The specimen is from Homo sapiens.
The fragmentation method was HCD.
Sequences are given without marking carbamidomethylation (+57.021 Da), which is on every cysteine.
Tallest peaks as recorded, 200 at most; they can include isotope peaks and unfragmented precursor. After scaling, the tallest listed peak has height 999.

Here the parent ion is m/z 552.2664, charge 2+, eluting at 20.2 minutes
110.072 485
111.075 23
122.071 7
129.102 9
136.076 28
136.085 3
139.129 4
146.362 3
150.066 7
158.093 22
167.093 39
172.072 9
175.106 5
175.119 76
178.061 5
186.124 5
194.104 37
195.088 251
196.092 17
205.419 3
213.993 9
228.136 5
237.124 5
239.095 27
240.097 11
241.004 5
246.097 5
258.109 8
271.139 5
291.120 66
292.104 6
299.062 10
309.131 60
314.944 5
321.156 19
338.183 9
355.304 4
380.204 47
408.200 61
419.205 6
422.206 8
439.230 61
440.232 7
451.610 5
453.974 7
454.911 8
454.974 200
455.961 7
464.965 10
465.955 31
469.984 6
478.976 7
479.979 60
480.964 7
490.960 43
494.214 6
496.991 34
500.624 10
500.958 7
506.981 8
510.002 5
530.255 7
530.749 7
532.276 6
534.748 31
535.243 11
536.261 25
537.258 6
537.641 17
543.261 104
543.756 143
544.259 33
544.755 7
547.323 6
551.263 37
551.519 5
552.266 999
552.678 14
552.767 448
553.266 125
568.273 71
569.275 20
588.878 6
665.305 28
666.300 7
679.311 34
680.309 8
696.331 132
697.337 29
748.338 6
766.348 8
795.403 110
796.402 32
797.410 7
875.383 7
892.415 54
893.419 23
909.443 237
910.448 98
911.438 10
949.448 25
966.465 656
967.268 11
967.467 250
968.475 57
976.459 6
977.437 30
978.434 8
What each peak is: 175.119 [y_1]; 338.183 [y_2]; 439.230 [y_3]; 568.273 [y_4]; 696.331 [y_5]; 795.403 [y_6]; 909.443 [y_7]; 966.465 [y_8]; 195.088 [b_2]; 309.131 [b_3]; 408.200 [b_4]; 536.261 [b_5]; 665.305 [b_6]; 766.348 [b_7]; 158.093 [y_1-17]; 321.156 [y_2-17]; 422.206 [y_3-17]; 679.311 [y_5-17]; 892.415 [y_7-17]; 291.120 [b_3-18]; 292.104 [b_3-17]; 748.338 [b_7-18]; 167.093 [a_2]; 380.204 [a_4]; 543.261 [precursor-18(2+)]; 543.756 [precursor-17(2+)]; 552.266 [precursor(2+)]; 172.072 [internal GN]; 228.136 [internal VQ]; 240.097 [internal QE-18]; 258.109 [internal QE]; 271.139 [internal GNV]; 110.072 [Imm-H]; 136.076 [Imm-Y]; 111.075 [Imm-H iso1]; 196.092 [b_2 iso1]; 440.232 [y_3 iso1]; 544.259 [precursor-17(2+) iso1]; 552.767 [precursor(2+) iso1]; 553.266 [precursor(2+) iso2]; 569.275 [y_4 iso1]; 680.309 [y_5-17 iso1]; 697.337 [y_5 iso1]; 796.402 [y_6 iso1]; 797.410 [y_6 iso2]; 893.419 [y_7-17 iso1]; 910.448 [y_7 iso1]; 967.467 [y_8 iso1]; 968.475 [y_8 iso2]
Peptide call: HGNVQETYR (near certain, 99%)
Molecular formula: C46H70N16O16
Theoretical neutral mass: 1102.5156 Da
Matched intensity: 85%
From protein: G protein-activated inward rectifier potassium channel 4 (KCNJ5, P48544)
Order taken from the database: none